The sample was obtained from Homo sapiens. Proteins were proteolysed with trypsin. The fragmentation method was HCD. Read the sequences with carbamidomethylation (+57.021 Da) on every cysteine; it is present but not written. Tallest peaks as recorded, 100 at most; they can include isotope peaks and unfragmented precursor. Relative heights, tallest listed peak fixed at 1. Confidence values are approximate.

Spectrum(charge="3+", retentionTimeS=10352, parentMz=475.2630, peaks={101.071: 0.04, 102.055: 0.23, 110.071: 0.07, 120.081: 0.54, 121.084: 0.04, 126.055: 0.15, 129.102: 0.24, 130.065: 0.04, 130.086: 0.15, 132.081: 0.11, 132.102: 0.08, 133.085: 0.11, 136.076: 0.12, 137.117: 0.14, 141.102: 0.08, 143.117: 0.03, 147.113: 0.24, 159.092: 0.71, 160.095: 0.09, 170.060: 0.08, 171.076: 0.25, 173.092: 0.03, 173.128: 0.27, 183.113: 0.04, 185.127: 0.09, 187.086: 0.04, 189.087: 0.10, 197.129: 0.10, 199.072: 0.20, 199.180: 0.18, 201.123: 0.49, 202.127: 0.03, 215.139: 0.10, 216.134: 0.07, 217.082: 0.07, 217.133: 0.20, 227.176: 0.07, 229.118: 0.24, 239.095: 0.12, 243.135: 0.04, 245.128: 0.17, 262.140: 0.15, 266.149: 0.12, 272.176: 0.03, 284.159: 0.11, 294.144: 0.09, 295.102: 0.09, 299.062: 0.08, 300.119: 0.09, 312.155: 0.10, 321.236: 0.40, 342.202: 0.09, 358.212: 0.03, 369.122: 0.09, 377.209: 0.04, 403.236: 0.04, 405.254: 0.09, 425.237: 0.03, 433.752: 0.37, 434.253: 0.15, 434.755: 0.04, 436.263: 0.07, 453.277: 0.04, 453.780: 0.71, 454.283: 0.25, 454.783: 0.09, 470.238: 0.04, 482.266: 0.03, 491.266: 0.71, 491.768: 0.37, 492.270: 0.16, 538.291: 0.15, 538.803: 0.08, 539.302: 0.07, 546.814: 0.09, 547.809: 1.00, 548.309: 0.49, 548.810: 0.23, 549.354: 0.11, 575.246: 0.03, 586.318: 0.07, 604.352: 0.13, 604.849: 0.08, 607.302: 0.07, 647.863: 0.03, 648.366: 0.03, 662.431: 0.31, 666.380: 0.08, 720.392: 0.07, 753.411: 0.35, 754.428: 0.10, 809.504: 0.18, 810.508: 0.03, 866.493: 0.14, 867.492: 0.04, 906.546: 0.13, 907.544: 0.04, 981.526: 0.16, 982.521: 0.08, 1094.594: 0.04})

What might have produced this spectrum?
1. ESILDLSKYIDK 99%

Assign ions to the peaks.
{"547.809": "y9++", "491.266": "y8++", "548.309": "y9++ isotope", "491.768": "y8++ isotope", "433.752": "y7++", "753.411": "y6", "147.113": "y1", "129.102": "y1-H2O", "548.810": "y9++ 2nd isotope", "102.055": "a1", "199.072": "b2-H2O", "981.526": "y8", "492.270": "y8++ 2nd isotope", "262.140": "y2", "538.291": "y4", "130.086": "y1-NH3", "434.253": "y7++ isotope", "866.493": "y7", "604.352": "y10++", "136.076": "immonium Y", "312.155": "b3-H2O", "189.087": "a2", "342.202": "int ILD", "982.521": "y8 isotope", "666.380": "y5", "538.803": "y9-H2O++", "604.849": "y10++ isotope", "217.082": "b2", "539.302": "y9-H2O++ isotope", "403.236": "y10+++", "867.492": "y7 isotope", "1094.594": "y9", "377.209": "y6++", "434.755": "y7++ 2nd isotope", "482.266": "y8-H2O++", "648.366": "y5-H2O", "647.863": "y11++", "425.237": "b4-H2O"}